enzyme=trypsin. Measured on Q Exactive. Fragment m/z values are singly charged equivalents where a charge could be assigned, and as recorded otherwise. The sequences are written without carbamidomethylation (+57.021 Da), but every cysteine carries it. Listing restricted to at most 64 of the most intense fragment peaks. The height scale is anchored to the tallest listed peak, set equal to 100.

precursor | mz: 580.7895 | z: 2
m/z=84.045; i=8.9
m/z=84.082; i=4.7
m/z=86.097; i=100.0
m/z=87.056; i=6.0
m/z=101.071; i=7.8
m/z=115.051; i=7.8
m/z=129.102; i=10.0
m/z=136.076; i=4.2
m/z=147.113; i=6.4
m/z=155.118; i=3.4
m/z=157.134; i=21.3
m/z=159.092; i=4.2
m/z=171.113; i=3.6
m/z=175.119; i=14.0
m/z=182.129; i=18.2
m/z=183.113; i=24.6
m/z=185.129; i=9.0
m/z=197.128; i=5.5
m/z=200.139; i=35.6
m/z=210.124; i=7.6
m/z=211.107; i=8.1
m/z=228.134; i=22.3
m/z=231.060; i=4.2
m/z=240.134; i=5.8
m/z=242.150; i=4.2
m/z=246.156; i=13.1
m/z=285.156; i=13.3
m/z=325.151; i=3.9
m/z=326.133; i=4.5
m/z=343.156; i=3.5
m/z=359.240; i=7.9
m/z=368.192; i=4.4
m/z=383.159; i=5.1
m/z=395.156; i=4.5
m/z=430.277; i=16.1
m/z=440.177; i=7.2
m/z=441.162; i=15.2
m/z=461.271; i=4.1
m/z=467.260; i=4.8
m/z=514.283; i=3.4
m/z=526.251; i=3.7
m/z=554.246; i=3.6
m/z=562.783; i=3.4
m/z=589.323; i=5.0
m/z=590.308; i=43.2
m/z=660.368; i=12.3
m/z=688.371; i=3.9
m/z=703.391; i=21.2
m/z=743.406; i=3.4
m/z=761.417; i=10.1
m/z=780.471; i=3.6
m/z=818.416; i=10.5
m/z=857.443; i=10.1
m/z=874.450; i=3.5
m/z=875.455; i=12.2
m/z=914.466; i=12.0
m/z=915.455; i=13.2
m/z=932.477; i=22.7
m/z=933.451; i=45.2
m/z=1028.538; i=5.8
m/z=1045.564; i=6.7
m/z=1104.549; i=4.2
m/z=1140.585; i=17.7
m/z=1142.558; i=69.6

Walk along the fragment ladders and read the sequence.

Precursor record: m/z 580.7895 | charge 2+ | neutral mass 1159.564 Da.

y series, reading in from the C-terminus, initial value water plus a proton (19.018):
y1 175.119: +156.101 = R
y2 246.156: +71.037 = A
y3 359.240: +113.084 = L/I
y4 430.277: +71.037 = A
y5 590.308: +160.031 = C(+57.02)
y6 703.391: +113.083 = L/I
y7 818.416: +115.025 = D
y8 933.451: +115.035 = D
Interval from the last y ion to the full peptide (MH+): 227.12 = a gap that fits A + R, or L/I + N, or Q + V (order open)

Result: <gap 227.12>DDLCALAR, incomplete where a mass is shown. Leu and Ile weigh the same, so both are written L.

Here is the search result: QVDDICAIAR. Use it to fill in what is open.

227.12 Da is QV, whose residues add up to 227.127.
The whole peptide comes to 1159.566 Da, against 1159.564 measured.

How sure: almost certain
Annotation: {"175.119": "y1", "246.156": "y2", "359.240": "y3", "430.277": "y4", "590.308": "y5", "703.391": "y6", "818.416": "y7", "933.451": "y8", "228.134": "b2", "210.124": "b2-H2O", "211.107": "b2-NH3", "325.151": "b3-H2O", "326.133": "b3-NH3", "440.177": "b4-H2O", "441.162": "b4-NH3", "554.246": "b5-NH3", "101.071": "a1", "200.139": "a2", "157.134": "internal AI-CO", "185.129": "internal AI", "231.060": "internal DD", "84.045": "Q-NH3 immonium", "86.097": "L/I immonium"}